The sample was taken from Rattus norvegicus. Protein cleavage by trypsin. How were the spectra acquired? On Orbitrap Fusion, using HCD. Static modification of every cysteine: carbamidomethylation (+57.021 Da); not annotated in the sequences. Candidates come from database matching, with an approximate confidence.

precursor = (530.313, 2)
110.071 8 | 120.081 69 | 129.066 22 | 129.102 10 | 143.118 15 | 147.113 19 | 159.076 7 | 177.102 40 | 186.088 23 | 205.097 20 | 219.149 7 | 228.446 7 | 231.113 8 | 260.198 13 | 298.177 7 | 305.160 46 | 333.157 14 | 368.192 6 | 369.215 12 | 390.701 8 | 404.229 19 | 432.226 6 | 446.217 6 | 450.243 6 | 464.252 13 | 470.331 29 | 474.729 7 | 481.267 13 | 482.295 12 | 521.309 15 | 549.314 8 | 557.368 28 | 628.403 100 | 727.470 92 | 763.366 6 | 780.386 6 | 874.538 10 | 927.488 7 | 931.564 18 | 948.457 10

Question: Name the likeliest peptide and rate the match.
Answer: GAGFVASPLLK
Certainty: 99%
Other candidates: n/a

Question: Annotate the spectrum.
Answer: {"147.11": "y1 +K", "260.20": "y2 +L", "470.33": "y4 +PL", "557.37": "y5 +S", "628.40": "y6 +A", "727.47": "y7 +V", "874.54": "y8 +F", "931.56": "y9 +G", "129.07": "b2 +GA", "186.09": "b3 +G", "333.16": "b4 +F", "432.23": "b5 +V", "129.10": "y1-18", "305.16": "a4", "404.23": "a5", "521.31": "prec-18^2", "159.08": "AS internal", "177.10": "GF-28 internal", "205.10": "GF internal", "298.18": "SPL internal", "369.22": "ASPL internal", "120.08": "imm(F)"}

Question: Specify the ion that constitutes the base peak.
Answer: That's y6 at m/z 628.403, in other words the last 6 residues (ASPLLK), charge 1+.

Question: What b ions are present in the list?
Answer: b2, b3, b4 and b5.

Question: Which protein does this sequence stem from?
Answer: Arylsulfatase B (Arsb, P50430), residues 323 to 333.

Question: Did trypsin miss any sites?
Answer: None present.